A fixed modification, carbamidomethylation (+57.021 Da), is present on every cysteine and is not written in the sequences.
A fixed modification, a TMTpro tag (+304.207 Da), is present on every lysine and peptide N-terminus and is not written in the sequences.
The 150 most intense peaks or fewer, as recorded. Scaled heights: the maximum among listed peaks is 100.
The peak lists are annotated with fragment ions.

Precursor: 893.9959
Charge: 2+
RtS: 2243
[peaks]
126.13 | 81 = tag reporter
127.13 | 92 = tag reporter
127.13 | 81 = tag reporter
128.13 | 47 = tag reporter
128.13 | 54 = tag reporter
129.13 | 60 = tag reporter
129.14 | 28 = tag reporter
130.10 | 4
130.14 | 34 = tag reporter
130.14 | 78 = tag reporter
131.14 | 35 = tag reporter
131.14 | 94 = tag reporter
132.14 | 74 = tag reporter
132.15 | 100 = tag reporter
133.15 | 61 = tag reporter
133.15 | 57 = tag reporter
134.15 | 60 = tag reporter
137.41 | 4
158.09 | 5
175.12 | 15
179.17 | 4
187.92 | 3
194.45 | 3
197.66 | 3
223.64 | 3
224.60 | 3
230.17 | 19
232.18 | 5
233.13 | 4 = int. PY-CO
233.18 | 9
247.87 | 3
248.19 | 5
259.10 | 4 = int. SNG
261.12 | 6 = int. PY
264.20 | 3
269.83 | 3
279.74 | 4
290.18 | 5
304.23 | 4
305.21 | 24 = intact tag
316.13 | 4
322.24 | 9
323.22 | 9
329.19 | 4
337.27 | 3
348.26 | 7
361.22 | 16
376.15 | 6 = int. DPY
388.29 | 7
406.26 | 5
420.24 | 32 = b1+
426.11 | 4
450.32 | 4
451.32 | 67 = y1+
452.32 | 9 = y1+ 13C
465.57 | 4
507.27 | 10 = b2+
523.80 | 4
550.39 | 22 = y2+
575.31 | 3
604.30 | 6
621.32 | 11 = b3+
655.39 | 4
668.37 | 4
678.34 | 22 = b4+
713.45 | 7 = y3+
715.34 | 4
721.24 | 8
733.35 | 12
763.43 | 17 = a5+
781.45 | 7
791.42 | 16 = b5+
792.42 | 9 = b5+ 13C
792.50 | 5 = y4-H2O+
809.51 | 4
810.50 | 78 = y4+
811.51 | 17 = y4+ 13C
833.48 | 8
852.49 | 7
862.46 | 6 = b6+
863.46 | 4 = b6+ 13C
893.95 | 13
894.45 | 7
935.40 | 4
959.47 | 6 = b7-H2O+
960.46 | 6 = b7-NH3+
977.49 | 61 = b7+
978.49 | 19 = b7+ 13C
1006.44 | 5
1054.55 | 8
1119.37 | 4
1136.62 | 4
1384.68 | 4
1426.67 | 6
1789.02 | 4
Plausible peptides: {"DSNGLADPYVK": "confident, 99%"}
Modified residues: only the fixed ones
Theoretical neutral mass: 1785.9758 Da
Error: +0.8 ppm
Intensity explained: 83%
Bond coverage: 10 of 10
Taxon: Rattus norvegicus
Observed mass: 1785.977 Da

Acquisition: In terms of species, the sample is from Rattus norvegicus. Experimental condition: material: whole brain. Proteins were proteolysed with trypsin. The measurements used Orbitrap Fusion as the mass spectrometer and HCD for fragmentation.